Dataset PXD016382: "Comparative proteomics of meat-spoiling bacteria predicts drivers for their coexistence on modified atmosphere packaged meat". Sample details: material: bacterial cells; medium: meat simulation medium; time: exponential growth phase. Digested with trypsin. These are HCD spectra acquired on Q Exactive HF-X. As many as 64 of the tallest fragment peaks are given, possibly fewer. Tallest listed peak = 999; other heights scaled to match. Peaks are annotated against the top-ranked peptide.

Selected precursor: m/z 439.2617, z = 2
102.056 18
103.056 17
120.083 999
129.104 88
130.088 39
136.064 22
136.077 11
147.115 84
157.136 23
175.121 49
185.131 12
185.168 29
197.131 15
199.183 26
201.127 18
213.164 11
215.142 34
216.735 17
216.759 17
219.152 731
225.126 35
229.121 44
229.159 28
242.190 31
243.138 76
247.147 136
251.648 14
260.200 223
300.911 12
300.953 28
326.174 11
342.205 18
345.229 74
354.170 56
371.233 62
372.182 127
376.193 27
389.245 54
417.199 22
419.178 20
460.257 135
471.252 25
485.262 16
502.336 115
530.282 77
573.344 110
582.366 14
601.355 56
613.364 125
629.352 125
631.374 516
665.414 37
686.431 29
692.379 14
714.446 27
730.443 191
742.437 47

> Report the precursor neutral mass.
(m/z − 1.00728) × 2 = 876.509 Da.

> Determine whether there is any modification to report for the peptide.
No, none to report.

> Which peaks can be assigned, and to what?
147.115 -> y1, 260.200 -> y2, 389.245 -> y3, 631.374 -> y5, 730.443 -> y6, 247.147 -> b2, 376.193 -> b3, 129.104 -> y1-H2O, 130.088 -> y1-NH3, 242.190 -> y2-H2O, 371.233 -> y3-H2O, 613.364 -> y5-H2O, 219.152 -> a2, 201.127 -> int(VE-CO), 215.142 -> int(EL-CO), 225.126 -> int(EL-H2O), 229.121 -> int(VE), 243.138 -> int(EL), 342.205 -> int(VEL), 354.170 -> int(ELE-H2O), 372.182 -> int(ELE), 471.252 -> int(VELE), 102.056 -> E immonium, 120.083 -> F immonium

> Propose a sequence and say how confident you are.
1) FVELELK (very high, 99%)